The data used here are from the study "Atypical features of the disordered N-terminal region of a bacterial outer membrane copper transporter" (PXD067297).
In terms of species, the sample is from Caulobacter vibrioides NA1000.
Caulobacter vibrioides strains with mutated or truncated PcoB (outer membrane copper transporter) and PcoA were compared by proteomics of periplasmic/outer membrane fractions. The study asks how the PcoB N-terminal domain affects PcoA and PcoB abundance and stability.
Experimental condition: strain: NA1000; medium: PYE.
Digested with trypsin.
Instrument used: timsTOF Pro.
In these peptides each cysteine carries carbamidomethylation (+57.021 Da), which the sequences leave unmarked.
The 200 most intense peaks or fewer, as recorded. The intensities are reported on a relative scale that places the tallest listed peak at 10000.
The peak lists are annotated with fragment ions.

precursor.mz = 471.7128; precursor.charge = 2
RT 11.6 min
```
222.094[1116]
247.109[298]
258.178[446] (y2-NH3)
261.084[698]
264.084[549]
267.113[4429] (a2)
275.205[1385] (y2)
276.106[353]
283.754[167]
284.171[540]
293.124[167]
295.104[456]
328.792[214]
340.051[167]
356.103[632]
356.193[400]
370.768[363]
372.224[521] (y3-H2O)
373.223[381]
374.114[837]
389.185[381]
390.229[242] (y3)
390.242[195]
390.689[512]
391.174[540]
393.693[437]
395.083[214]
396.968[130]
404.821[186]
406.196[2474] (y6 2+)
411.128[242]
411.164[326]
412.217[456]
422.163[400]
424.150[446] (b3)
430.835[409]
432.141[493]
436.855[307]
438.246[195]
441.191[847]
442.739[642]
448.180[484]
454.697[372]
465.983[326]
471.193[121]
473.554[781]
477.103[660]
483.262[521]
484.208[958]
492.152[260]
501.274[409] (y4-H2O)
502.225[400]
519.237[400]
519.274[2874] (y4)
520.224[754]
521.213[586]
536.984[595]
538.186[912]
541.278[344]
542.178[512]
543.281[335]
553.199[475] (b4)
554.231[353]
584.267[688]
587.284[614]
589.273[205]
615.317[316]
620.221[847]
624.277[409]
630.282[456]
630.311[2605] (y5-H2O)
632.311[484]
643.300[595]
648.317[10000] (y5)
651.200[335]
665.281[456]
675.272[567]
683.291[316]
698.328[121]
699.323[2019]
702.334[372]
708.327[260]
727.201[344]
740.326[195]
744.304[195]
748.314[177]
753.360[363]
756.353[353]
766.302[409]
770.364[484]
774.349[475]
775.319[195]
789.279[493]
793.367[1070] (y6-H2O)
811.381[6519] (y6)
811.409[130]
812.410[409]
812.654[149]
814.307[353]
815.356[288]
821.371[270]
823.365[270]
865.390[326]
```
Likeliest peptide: MYEEDKK [confident, 98%]
Modifications: none
Elemental formula: C40H63N9O15S
Mass error: -5.7 ppm
Intensity explained: 47%
Backbone bonds with an ion: 5 of 6
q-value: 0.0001
Measured neutral mass: 941.411 Da
Termini: one end was not made by the enzyme
Residues whose order the peaks leave open: none